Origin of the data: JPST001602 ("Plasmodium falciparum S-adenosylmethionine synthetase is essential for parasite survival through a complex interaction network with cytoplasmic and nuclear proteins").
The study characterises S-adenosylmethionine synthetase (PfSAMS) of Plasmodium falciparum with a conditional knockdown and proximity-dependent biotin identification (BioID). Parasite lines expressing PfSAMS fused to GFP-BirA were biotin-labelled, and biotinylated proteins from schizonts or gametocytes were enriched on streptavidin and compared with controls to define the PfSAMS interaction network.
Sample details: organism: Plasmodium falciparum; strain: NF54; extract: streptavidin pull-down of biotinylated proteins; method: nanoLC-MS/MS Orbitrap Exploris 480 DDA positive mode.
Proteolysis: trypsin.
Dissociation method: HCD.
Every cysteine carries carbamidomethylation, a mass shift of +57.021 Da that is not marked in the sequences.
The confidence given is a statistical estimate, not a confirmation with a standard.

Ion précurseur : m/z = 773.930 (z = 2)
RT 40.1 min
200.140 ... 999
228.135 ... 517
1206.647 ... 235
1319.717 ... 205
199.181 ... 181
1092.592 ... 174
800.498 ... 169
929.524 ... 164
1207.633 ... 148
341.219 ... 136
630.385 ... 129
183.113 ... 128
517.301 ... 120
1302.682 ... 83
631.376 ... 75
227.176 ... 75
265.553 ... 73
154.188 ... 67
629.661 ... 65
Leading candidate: NILNYEGLLQEIK
Est. probability: 99%
Molecular formula: C70H115N17O22
Explained intensity: 85%
Precursor neutral mass: 1545.845 Da
Order taken from the database: N1-I2, G7-L8, Q10-K13
Interpreted peaks: 517.301 -> y4, 630.385 -> y5, 800.498 -> y7, 929.524 -> y8, 1092.592 -> y9, 1206.647 -> y10, 1319.717 -> y11, 228.135 -> b2, 341.219 -> b3, 1302.682 -> y11-NH3, 200.140 -> a2, 199.181 -> internal-IL-CO, 227.176 -> internal-IL